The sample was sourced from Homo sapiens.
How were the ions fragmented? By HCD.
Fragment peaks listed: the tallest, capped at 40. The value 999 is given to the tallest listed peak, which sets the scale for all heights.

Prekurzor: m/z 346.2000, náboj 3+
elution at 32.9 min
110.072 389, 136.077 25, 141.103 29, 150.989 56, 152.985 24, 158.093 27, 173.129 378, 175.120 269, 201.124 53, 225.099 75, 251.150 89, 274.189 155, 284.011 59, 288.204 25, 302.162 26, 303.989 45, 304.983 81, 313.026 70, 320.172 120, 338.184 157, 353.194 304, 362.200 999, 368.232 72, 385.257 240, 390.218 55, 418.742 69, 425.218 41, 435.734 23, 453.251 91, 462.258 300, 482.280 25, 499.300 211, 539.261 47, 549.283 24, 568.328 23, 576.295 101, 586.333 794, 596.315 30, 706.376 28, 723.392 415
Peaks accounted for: 175.120 -> y1 +R, 288.204 -> y2 +L, 385.257 -> y3 +P, 499.300 -> y4 +N, 586.333 -> y5 +S, 723.392 -> y6 +H, 362.200 -> y6(2+), 418.742 -> y7(2+) +I, 462.258 -> y8(2+) +S, 201.124 -> b2 +IS, 158.093 -> y1-NH3, 368.232 -> y3-NH3, 568.328 -> y5-H2O, 353.194 -> y6-H2O(2+), 453.251 -> y8-H2O(2+), 173.129 -> a2, 225.099 -> int. HS, 251.150 -> int. IH, 320.172 -> int. SIH-H2O, 338.184 -> int. SIH, 425.218 -> int. SIHS, 110.072 -> immonium H
Top candidate: ISIHSNPLR [75%] / ISIHSNPIR [15%]
The sequence fits with Ile and with Leu.
Neutral mass: 1035.578 Da